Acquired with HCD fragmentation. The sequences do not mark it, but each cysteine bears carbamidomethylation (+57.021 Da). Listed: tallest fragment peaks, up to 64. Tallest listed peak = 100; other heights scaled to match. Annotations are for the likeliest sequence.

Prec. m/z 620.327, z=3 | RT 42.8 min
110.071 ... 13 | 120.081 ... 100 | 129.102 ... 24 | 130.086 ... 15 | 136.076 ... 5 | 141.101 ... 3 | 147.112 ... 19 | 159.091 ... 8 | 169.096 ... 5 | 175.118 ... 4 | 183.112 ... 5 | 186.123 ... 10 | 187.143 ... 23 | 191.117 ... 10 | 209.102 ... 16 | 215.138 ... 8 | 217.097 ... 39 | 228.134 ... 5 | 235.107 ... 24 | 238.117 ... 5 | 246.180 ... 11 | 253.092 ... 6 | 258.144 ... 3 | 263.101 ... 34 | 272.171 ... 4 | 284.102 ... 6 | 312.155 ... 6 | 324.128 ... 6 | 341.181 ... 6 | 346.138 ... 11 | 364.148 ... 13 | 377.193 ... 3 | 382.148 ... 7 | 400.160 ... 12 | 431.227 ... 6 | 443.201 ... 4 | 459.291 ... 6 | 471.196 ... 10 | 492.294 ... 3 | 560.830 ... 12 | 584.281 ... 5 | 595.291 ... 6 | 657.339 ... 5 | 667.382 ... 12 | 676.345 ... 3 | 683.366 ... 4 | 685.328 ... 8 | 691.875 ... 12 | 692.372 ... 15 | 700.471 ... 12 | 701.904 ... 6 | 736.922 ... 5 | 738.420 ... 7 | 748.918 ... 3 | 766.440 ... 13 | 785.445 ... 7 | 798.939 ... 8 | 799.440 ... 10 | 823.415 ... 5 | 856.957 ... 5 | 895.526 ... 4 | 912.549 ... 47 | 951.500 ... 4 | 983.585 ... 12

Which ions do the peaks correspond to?
y1 +K = 147.112; y2 +V = 246.180; y4 +NV = 459.291; y6 +KL = 700.471; y8 +PD = 912.549; y9 +A = 983.585; y9^2 = 492.294; y10^2 +H = 560.830; y12^2 +FD = 691.875; y14^2 +TL = 798.939; b2 +FD = 263.101; b3 +T = 364.148; y1-H2O = 129.102; y1-NH3 = 130.086; y8-NH3 = 895.526; y12-NH3^2 = 683.366; b3-H2O = 346.138; a2 = 235.107; int(AP-CO) = 141.101; int(AP) = 169.096; int(TL-CO) = 187.143; int(HA) = 209.102; int(TL) = 215.138; int(LN) = 228.134; int(DH) = 253.092; int(DHA) = 324.128; int(PDK) = 341.181; int(FDH) = 400.160; int(FDHA) = 471.196; Imm-H = 110.071; Imm-F = 120.081; y12^2 13C = 692.372; y14^2 13C = 799.440

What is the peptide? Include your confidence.
FDTLFDHAPDKLNVVK
Confidence: high

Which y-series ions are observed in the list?
y1, y2, y4, y6, y8, y9, y10, y12 and y14.

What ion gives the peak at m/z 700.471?
The peak at m/z 700.471 is the ion y6, which here means the last 6 residues (KLNVVK), charge 1+.